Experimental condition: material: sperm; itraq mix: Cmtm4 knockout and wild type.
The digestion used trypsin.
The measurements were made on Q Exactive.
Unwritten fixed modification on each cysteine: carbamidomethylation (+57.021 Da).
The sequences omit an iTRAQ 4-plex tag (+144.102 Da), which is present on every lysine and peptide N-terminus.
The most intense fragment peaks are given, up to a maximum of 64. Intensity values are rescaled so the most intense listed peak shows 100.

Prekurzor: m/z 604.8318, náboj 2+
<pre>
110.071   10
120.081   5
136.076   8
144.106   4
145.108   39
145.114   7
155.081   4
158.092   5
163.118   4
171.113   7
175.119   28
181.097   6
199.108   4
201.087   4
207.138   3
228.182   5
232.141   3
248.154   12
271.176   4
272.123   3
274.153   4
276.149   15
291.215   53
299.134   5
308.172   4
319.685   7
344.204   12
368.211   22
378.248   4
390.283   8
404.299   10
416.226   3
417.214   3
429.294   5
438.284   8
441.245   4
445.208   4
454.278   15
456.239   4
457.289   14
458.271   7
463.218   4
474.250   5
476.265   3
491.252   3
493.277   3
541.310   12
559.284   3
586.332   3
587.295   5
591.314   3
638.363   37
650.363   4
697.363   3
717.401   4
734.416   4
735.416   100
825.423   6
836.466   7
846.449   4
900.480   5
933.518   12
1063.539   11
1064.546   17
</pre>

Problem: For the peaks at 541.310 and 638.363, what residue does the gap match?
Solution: Spacing 97.053 -> proline (P), residue mass 97.053.

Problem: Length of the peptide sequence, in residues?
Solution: 8 amino acid residues.

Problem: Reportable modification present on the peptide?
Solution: No modifications to list.

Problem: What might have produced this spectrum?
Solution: {"MPTPPSYK": "99%"}

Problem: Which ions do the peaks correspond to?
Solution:
mz,ion
136.076,imm. Y
145.108,cleaved tag
171.113,internal PT-CO
181.097,internal PT-H2O
199.108,internal PT
248.154,a1
276.149,b1
291.215,y1
319.685,y4²⁺
368.211,y5²⁺
445.208,internal PPSY
454.278,y2
456.239,b3-H2O
474.250,b3
541.310,y3
638.363,y4
717.401,y5-H2O
735.416,y5
836.466,y6
933.518,y7

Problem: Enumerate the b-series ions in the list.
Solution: b1 and b3.

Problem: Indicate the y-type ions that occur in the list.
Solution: y1, y2, y3, y4, y5, y6 and y7.